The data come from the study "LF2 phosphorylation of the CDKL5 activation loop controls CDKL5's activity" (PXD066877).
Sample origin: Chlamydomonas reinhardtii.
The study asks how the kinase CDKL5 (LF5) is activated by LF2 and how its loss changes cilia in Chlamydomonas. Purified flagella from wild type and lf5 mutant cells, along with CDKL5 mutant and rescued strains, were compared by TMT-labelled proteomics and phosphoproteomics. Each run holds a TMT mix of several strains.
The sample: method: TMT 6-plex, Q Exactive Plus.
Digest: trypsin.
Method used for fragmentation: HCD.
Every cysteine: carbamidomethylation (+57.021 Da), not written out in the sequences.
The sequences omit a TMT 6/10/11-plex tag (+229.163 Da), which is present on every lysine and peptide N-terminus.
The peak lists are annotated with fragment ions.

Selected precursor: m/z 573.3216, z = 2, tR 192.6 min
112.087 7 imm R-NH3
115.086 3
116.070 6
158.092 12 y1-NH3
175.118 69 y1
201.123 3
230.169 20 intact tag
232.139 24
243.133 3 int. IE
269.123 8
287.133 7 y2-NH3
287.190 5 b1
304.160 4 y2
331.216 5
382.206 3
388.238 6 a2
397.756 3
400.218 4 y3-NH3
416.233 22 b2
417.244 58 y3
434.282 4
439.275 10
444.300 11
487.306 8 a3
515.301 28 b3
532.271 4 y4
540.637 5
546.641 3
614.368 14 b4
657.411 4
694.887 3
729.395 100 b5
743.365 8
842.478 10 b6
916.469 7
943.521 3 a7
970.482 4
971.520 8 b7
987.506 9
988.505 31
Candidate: GEVVDIER, probability 99%
PTMs: only the fixed ones
Elemental formula: C46[13C]4H85N12[15N]O17
Calculated mass: 1144.6291 Da
Precursor mass error: -0.4 ppm
Intensity explained: 72%
From protein: Intraflagellar transport protein 172 (IFT172, Q5DM57)
Location: 569-576
Protein's organism: Chlamydomonas reinhardtii
Residues whose order the peaks leave open: none